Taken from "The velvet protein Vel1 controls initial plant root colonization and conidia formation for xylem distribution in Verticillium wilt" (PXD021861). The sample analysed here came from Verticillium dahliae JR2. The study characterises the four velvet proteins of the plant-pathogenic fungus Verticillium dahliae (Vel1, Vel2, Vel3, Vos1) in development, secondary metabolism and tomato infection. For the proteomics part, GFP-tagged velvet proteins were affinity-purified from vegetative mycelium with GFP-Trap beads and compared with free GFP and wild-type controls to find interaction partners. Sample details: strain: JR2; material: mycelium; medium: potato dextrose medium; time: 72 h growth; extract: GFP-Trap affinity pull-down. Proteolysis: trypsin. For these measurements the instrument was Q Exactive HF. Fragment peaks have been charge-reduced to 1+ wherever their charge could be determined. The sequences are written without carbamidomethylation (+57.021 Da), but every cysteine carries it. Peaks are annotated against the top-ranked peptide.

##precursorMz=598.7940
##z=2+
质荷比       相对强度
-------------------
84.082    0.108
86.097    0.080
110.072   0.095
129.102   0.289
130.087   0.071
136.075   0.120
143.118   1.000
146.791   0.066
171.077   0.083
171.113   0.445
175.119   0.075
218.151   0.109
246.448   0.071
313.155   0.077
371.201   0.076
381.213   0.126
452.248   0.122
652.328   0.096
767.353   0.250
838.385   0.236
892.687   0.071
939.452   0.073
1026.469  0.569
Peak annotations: y2 +AK at 218.151, y3 +Y at 381.213, y4 +A at 452.248, y6 +AE at 652.328, y7 +D at 767.353, y8 +A at 838.385, y9 +T at 939.452, y10 +S at 1026.469, b2 +AV at 171.113, y1-H2O at 129.102, y1-NH3 at 130.087, a2 at 143.118, K-NH3 immonium at 84.082, Y immonium at 136.075
Rank 1: AVSTADAEAYAK, probability 0.99
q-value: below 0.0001
Species: Verticillium dahliae
Measured neutral mass: 1195.573 Da
Order not fixed by the main ion series: A1-V2, A7-E8, A11-K12